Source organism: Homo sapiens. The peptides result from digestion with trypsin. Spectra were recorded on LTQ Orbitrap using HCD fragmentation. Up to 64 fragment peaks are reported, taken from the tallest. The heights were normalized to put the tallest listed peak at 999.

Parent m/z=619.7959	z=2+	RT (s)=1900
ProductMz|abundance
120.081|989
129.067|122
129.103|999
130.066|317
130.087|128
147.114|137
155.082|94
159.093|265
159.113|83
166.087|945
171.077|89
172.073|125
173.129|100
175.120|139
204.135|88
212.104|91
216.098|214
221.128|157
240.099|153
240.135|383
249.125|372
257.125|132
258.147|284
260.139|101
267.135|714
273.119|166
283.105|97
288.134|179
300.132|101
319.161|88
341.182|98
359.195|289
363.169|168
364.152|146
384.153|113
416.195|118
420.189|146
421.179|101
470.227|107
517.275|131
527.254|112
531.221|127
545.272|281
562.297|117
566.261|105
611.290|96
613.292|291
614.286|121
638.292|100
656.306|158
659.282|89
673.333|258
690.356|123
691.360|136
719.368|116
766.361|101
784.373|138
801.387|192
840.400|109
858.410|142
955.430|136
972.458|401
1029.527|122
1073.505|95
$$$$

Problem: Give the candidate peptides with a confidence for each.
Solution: KETWQQGNTF, confident, 99%

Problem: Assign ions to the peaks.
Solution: 120.081: imm F | 159.093: imm W | 166.087: y1 | 172.073: int. GN | 216.098: int. NT | 240.135: b2-18 | 249.125: y2-18 | 257.125: int. QQ | 258.147: b2 | 260.139: int. TW-28 | 267.135: y2 | 273.119: int. GNT | 288.134: int. TW | 300.132: int. QGN | 341.182: b3-18 | 359.195: b3 | 363.169: y3-18 | 364.152: y3-17 | 416.195: int. TWQ | 420.189: y4-18 | 421.179: y4-17 | 527.254: b4-18 | 545.272: b4 | 566.261: y5 | 611.290: p-17^2 | 656.306: b5-17 | 673.333: b5 | 784.373: b6-17 | 801.387: b6 | 840.400: b7-18 | 858.410: b7 | 955.430: b8-17 | 972.458: b8 | 1073.505: b9

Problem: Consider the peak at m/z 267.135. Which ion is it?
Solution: m/z 267.135 is assigned as y2, that is, the last 2 residues (TF), charge 1+.

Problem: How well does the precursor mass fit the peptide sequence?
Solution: Error +3.6 ppm vs. calculated m/z 619.7937.

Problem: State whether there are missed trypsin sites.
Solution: 1 missed, following K1.

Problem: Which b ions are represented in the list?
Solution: b2, b3, b4, b5, b6, b7, b8 and b9.